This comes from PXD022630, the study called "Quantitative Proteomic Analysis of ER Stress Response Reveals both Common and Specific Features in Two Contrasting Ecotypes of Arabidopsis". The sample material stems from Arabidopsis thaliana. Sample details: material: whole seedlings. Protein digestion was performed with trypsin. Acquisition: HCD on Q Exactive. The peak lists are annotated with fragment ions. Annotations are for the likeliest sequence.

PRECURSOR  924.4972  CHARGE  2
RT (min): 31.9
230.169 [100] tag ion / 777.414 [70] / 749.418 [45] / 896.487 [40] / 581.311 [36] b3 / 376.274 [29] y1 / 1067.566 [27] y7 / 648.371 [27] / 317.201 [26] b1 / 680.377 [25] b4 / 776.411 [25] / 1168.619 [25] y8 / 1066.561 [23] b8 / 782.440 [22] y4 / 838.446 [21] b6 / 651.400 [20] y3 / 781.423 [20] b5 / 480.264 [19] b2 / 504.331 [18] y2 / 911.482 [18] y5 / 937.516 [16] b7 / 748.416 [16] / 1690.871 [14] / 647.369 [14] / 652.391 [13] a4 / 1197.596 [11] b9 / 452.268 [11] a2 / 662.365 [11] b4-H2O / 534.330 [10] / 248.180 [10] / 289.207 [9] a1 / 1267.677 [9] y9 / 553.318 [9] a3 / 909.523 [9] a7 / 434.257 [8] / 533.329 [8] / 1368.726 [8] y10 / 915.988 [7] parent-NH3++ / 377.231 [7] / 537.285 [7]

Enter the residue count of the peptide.
12 amino acid residues.

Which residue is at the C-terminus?
K = lysine.

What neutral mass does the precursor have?
Mass (neutral) 1846.980 Da, computed as (m/z − 1.00728) × 2.

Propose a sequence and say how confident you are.
[TMT6plex]-SYTVTGVEMFQK[TMT6plex]
Confidence: confident
Other contenders: none found

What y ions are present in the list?
y1, y2, y3, y4, y5, y7, y8, y9 and y10.

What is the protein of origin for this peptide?
Elongation factor Tu, chloroplastic (TUFA, P17745), residues 330 to 341 (not unique: other genes encoding it, 1).